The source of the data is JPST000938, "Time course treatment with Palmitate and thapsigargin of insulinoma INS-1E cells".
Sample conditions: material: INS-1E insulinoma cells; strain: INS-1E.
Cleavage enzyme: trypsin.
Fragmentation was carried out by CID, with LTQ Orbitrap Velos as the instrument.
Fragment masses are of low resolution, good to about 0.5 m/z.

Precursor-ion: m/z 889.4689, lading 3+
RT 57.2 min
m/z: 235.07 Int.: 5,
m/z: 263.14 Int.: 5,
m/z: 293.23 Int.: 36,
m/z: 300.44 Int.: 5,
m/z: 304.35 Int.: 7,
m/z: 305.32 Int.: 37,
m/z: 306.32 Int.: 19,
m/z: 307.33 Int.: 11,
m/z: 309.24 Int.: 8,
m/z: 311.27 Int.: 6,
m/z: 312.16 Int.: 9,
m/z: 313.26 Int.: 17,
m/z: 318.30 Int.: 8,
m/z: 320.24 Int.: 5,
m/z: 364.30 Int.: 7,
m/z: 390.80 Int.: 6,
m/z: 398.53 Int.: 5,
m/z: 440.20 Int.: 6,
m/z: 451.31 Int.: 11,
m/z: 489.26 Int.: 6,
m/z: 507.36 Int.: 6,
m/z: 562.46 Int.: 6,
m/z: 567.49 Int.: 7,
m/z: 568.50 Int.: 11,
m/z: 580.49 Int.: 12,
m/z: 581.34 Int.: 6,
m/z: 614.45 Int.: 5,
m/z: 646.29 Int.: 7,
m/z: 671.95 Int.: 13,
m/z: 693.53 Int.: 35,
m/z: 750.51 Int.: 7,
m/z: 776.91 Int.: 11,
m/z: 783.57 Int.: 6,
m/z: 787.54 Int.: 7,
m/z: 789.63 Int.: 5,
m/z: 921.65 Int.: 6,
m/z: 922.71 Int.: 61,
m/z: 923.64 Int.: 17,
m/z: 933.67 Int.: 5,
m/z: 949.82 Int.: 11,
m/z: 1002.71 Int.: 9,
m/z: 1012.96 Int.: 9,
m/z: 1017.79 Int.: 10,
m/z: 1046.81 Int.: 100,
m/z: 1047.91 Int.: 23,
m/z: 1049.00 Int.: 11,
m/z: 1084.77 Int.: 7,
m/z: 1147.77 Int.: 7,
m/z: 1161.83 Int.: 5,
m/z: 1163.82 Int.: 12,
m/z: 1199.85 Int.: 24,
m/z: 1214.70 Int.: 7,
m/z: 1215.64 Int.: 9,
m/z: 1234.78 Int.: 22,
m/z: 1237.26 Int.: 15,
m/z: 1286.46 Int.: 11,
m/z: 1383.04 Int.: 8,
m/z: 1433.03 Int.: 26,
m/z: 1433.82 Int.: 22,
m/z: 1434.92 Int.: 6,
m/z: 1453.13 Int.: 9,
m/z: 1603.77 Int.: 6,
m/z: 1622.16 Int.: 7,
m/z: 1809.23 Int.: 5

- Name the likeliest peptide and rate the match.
  [iTRAQ8plex]-DFAANVYEAFSTPQQLEK[iTRAQ8plex]
Est. probability: 0.99

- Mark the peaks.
  y(1) (451.31), y(2) (580.49), y(3) (693.53), y(5) (949.82), y(6) (1046.81), y(7) (1147.77), y(8) (1234.78), y(10) (1453.13), b(2) (567.49), b(8) (1214.70), b(10) (1433.03), y(2)-H2O (562.46), b(6) or y(13)^2 (922.71), y(6) 13C (1047.91)

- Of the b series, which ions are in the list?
  b2, b8 and b10.

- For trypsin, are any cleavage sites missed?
  None.

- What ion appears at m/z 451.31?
  The ion at m/z 451.31 is y(1), corresponding to the last residue (K), charge 1+.

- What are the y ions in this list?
  y1, y2, y3, y5, y6, y7, y8 and y10.